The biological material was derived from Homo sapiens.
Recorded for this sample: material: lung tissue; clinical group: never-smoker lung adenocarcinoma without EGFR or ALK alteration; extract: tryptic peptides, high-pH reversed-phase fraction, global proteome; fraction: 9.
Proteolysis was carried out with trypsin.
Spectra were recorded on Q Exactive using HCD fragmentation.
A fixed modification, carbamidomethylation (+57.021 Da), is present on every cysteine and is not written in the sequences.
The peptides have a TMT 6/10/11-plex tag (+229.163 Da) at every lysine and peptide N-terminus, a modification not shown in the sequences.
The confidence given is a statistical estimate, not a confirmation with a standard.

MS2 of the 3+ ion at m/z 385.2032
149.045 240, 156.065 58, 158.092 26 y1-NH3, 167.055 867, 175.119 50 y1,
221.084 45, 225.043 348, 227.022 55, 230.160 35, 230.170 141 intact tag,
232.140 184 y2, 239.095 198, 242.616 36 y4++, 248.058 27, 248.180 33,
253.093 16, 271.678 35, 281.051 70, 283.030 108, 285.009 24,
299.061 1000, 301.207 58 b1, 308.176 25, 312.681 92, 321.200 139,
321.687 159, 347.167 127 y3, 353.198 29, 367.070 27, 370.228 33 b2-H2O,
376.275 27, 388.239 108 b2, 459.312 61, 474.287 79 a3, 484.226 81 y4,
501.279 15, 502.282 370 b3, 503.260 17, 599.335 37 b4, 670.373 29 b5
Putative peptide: ASNPAHN[+0.9840]GR
Match confidence: firm
Runners-up: -
Precursor error: +3.4 ppm; Intensity explained: 27%; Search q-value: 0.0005; Protein match: Mucin-5AC (MUC5AC, P98088); Protein's organism: Homo sapiens